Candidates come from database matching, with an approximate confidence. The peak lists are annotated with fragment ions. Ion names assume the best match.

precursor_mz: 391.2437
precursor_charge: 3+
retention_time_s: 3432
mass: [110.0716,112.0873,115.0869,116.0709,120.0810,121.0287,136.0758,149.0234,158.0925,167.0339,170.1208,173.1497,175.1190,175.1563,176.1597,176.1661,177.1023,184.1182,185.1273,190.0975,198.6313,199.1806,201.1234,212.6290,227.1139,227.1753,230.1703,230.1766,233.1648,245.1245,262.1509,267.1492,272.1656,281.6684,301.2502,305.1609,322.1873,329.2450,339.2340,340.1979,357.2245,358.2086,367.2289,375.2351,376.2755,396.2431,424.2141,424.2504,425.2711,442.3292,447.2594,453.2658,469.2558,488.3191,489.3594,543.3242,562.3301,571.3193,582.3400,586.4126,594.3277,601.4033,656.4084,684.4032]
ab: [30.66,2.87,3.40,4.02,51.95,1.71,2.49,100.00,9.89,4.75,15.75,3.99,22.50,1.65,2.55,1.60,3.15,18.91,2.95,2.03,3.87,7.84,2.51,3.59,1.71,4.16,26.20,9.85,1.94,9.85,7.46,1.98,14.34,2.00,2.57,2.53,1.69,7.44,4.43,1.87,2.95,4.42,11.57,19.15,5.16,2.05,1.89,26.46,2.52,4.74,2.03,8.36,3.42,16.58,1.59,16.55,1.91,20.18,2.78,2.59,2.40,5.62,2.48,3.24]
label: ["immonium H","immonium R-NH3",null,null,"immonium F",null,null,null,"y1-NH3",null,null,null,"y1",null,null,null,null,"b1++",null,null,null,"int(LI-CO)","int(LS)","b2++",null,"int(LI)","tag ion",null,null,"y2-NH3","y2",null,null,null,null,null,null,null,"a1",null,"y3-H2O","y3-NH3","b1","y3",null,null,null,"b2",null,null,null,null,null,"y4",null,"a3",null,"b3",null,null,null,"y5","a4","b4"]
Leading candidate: (+229.16)-HGFLILSR
Confidence in the match: 0.99
Formula: C52[13C]4H91N14[15N]O12; Intensity explained: 58%; Bond coverage: 7 of 7; From protein: Cleavage and polyadenylation specificity factor subunit 1 (CPSF1, Q10570); Measured neutral mass: 1170.709 Da

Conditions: In terms of species, the sample is from Homo sapiens. Sample conditions: run type: fraction series; material: cells; fraction: 8. Proteins were proteolysed with trypsin. Data were collected with HCD fragmentation on Q Exactive HF.